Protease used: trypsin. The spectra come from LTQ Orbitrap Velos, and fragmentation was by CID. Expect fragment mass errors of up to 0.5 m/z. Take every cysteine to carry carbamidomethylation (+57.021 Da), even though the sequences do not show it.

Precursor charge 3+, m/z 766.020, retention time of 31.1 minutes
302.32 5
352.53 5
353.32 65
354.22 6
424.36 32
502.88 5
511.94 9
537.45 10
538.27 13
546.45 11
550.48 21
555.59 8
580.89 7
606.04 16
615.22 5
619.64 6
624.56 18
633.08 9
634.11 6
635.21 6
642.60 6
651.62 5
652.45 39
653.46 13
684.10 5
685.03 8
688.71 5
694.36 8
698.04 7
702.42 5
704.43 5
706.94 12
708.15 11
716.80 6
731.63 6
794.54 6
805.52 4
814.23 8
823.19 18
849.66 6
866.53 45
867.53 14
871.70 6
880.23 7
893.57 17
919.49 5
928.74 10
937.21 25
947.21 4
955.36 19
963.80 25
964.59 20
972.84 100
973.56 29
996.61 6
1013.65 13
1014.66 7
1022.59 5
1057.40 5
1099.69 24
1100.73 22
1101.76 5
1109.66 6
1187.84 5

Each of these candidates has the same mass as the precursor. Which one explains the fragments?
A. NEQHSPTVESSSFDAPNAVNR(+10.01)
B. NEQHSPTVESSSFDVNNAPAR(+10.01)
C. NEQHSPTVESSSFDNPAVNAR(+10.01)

B.

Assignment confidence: 99%
Fragment ions:
mz,ion
353.32,y3
424.36,y4
538.27,y5
652.45,y6
866.53,y8
1013.65,y9
702.42,y13^2
794.54,b7
893.57,b8
1022.59,b9
511.94,b9^2
1109.66,b10
555.59,b10^2
823.19,b15^2
937.21,b17^2
972.84,b18^2
996.61,y9-NH3
546.45,b10-H2O^2
706.94,b13-H2O^2
653.46,y6 iso1
867.53,y8 iso1
1014.66,y9 iso1